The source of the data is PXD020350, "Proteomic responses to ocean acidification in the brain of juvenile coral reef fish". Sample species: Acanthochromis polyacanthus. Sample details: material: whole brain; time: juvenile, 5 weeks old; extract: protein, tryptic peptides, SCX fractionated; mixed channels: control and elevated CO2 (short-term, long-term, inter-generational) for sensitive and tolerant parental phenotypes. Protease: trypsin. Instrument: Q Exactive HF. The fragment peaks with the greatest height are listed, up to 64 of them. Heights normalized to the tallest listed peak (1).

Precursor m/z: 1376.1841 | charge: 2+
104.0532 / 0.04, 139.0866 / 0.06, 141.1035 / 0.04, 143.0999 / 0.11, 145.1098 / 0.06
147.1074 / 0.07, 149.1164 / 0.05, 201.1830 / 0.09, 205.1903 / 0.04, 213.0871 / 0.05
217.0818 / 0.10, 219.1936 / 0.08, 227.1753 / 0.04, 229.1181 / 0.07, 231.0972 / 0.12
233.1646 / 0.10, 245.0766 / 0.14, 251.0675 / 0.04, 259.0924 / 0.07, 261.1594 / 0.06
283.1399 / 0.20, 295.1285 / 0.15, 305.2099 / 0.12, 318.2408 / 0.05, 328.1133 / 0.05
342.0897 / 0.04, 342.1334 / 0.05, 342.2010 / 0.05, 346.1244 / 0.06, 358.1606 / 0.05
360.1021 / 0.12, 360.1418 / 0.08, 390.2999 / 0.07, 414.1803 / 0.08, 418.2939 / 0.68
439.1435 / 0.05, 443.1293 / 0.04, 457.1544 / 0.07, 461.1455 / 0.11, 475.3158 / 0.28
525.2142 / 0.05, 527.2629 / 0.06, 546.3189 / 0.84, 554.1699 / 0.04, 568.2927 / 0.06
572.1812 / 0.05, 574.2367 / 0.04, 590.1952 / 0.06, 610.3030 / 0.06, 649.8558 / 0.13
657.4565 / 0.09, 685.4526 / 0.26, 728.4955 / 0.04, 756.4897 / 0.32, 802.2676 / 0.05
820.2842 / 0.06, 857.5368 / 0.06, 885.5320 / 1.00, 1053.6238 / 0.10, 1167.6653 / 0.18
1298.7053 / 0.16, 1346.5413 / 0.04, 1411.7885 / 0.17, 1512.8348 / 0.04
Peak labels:
* 885.53 = b6
* 418.29 = b1
* 756.49 = b5
* 475.32 = b2
* 685.45 = b4
* 283.14 = internal-PAN
* 1167.67 = b9
* 1411.79 = b11
* 1298.71 = b10
* 295.13 = y2
* 245.08 = internal-DE
* 305.21 = whole tag
* 360.10 = internal-DED
* 231.10 = internal-TE
* 217.08 = internal-TD
* 1053.62 = b8
* 233.16 = internal-LF-CO
* 657.46 = a4
* 360.14 = internal-TEE
* 414.18 = internal-PANM
* 229.12 = internal-DL
* 390.30 = a1
* 259.09 = internal-EE
* 857.54 = a6
* 346.12 = internal-ETD
* 261.16 = internal-LF
* 527.26 = internal-PANML
* 328.11 = internal-ETD-H2O
* 358.16 = internal-EDL
* 213.09 = internal-TE-H2O
* 342.20 = internal-DLL
* 104.05 = imm. M
* 728.50 = a5
* 227.18 = internal-LL
* 1512.83 = b12
* 342.09 = internal-DED-H2O
Potential peptides:
1. [iTRAQ8plex]-LGPIAEPANMLTEETDEDLLFE (prob. 99%)
Modifications: an iTRAQ 8-plex tag on the N-terminus
Precursor error: +0.8 ppm
Share of listed intensity explained: 68%
Backbone bonds with an ion: 11 of 21
Observed mass: 2750.354 Da